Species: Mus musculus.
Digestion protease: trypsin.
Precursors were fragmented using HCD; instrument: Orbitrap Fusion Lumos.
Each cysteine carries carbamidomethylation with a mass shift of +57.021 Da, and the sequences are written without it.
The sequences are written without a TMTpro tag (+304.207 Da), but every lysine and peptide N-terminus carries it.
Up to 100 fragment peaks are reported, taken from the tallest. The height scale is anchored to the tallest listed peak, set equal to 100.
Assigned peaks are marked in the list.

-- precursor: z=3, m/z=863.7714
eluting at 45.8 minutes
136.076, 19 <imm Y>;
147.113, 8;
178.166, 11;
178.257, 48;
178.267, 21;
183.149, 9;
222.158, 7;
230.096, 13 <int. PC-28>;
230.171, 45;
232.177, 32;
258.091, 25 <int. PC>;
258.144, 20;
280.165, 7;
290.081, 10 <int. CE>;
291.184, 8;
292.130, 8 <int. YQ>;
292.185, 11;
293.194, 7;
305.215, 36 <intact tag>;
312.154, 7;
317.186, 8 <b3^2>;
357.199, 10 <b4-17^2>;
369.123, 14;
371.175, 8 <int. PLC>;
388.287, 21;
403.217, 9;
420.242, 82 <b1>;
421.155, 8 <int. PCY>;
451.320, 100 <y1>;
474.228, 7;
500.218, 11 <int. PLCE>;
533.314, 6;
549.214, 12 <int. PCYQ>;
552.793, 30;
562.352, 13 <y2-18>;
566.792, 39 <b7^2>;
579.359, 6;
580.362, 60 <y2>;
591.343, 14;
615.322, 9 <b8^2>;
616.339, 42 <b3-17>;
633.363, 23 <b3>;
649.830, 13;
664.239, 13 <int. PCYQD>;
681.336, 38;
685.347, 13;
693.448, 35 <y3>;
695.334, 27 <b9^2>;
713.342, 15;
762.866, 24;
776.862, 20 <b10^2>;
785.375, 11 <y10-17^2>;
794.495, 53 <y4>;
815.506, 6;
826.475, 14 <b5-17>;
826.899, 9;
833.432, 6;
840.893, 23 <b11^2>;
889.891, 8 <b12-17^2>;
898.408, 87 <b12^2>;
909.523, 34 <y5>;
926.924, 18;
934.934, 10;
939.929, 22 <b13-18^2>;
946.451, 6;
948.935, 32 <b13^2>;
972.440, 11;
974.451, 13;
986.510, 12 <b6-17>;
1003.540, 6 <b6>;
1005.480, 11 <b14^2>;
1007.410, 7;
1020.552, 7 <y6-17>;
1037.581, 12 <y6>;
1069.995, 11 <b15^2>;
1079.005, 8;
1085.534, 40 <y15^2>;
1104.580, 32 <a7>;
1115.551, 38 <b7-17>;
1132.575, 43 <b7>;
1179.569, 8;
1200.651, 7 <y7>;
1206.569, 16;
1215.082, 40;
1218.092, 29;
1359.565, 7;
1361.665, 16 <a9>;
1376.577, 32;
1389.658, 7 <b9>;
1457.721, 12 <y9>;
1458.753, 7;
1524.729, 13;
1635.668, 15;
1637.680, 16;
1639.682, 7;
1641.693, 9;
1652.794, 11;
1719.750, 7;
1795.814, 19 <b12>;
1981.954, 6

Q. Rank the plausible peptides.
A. DGRPLCEPCYQDTLEK (0.99)

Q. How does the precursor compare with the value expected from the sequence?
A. Calc. m/z 863.7693, error +2.5 ppm.